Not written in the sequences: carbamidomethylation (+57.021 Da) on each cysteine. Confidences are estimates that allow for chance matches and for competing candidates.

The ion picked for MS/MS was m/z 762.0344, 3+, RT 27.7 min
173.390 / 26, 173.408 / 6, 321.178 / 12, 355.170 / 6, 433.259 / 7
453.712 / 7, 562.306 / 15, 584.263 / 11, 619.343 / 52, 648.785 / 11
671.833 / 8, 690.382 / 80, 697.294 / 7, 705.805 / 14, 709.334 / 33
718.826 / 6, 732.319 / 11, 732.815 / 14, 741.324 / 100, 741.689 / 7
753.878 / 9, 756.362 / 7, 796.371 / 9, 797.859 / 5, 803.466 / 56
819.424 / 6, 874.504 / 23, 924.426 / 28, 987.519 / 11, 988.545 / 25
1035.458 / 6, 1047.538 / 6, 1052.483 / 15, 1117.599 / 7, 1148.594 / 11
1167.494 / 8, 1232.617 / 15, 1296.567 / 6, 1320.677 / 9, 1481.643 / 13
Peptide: RYLEM[+15.9949]SQQDENALAGQLSSK
Confidence: almost certain
Modified residues: oxidation on M5
Chemical formula: C94H154N28O36S
Calculated mass: 2283.0801 Da
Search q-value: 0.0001
Organism: Ferrimicrobium acidiphilum
Order not fixed by the main ion series: R1-L3, G15-L17, S18-K20
What each peak is: {"321.18": "y3", "619.34": "y6", "690.38": "y7", "803.47": "y8", "874.50": "y9", "988.55": "y10", "1117.60": "y11", "1232.62": "y12", "433.26": "b3", "562.31": "b4", "709.33": "b5", "355.17": "b5(2+)", "796.37": "b6", "924.43": "b7", "1052.48": "b8", "584.26": "b9(2+)", "1296.57": "b10", "648.79": "b10(2+)", "705.81": "b11(2+)", "1481.64": "b12", "741.32": "b12(2+)", "797.86": "b13(2+)", "671.83": "y13-H2O(2+)", "453.71": "b7-H2O(2+)", "1035.46": "b8-NH3", "697.29": "b11-NH3(2+)", "732.32": "b12-H2O(2+)", "732.82": "b12-NH3(2+)", "756.36": "prec-NH3(3+)"}

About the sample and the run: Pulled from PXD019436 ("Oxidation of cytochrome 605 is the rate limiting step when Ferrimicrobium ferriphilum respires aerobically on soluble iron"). The sample under study is from Ferrimicrobium acidiphilum DSM 19497. Experimental condition: run type: fraction series; strain: DSM 19497; material: cells; fraction: basic reverse phase fraction 06. The digesting enzyme was trypsin. Spectra were recorded on Orbitrap Fusion using HCD fragmentation.